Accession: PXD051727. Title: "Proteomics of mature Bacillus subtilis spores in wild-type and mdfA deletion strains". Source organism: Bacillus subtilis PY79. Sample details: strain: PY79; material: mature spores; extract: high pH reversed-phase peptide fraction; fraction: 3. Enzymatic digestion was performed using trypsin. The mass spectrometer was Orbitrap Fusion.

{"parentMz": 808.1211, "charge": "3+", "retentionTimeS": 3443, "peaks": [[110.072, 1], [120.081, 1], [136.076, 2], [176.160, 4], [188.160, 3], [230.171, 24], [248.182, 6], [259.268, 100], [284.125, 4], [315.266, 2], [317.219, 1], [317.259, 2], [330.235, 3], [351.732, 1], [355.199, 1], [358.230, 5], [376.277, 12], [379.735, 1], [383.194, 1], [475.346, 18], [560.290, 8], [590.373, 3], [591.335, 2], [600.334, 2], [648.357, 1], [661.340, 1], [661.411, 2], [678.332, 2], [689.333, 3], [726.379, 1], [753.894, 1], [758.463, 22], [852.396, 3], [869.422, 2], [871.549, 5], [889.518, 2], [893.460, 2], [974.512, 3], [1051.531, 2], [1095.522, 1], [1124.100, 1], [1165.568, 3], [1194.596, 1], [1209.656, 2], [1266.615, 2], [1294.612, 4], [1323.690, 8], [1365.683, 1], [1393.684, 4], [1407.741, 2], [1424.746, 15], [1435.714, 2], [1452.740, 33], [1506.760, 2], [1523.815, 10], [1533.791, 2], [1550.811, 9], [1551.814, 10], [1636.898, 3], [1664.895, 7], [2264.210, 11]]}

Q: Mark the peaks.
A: 376.277 = y1 | 475.346 = y2 | 590.373 = y3 | 661.411 = y4 | 758.463 = y5 | 379.735 = y5^2+ | 871.549 = y6 | 358.230 = b1 | 560.290 = b3 | 689.333 = b4 | 852.396 = b5 | 1209.656 = b6 | 1323.690 = b7 | 1452.740 = b8 | 1551.814 = b9 | 1664.895 = b10 | 974.512 = b13^2+ | 1435.714 = b8-17 | 1533.791 = b9-18 | 330.235 = a1 | 661.340 = a4 | 1424.746 = a8 | 1523.815 = a9 | 1636.898 = a10 | 284.125 = internal PAD | 383.194 = internal PADV | 136.076 = imm Y | 230.171 = intact tag

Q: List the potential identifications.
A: (+229.16)-QSDEYK(+229.16)NEVLPADVK(+229.16)
Estimated confidence: secure
Lower-ranked matches: none

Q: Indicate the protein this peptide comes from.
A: Transketolase (tkt, P45694), residues 594 to 608.

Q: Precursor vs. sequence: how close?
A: The error is +2.3 ppm, given a calculated m/z of 808.1193.